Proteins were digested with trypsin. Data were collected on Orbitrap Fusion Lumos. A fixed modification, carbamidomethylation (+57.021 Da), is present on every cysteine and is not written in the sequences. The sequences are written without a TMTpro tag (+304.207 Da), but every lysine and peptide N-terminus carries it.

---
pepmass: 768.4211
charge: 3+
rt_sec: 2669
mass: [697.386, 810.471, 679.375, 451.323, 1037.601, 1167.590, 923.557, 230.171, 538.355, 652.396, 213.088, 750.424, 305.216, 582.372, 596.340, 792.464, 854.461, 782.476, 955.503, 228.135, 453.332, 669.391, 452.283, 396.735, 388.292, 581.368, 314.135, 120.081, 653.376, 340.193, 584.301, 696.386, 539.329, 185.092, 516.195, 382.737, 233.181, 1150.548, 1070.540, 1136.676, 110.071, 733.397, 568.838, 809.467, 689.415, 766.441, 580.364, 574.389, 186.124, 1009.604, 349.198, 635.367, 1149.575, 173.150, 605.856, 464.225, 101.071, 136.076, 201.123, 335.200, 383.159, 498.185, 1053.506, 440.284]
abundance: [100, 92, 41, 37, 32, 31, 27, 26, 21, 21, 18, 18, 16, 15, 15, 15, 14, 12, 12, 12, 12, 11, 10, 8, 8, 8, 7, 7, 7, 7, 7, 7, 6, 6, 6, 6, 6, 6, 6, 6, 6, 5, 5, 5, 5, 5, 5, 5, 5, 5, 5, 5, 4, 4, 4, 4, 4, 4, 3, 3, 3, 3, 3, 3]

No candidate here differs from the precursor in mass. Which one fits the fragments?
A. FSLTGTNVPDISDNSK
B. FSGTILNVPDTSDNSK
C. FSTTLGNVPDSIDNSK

Answer: B (FSGTILNVPDTSDNSK). b and y ion matches: 6 for A, 15 for B and 4 for C.

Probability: 99%
Assigned peaks:
ion	m/z
immonium F	120.081
internal-PD-CO	185.092
internal-PD	213.088
internal-LN	228.135
whole tag	305.216
internal-PDT	314.135
y1	451.323
b1	452.283
internal-PDTSD	516.195
y2	538.355
y8^2	584.301
b3	596.340
y3-NH3	635.367
y3	652.396
a4	669.391
b4-H2O	679.375
b4	697.386
a5	782.476
b5-H2O	792.464
b5	810.471
y5	854.461
b6	923.557
y6	955.503
a7	1009.604
b7	1037.601
y7-NH3	1053.506
y7	1070.540
b8	1136.676
y8-H2O	1149.575
y8-NH3	1150.548
y8	1167.590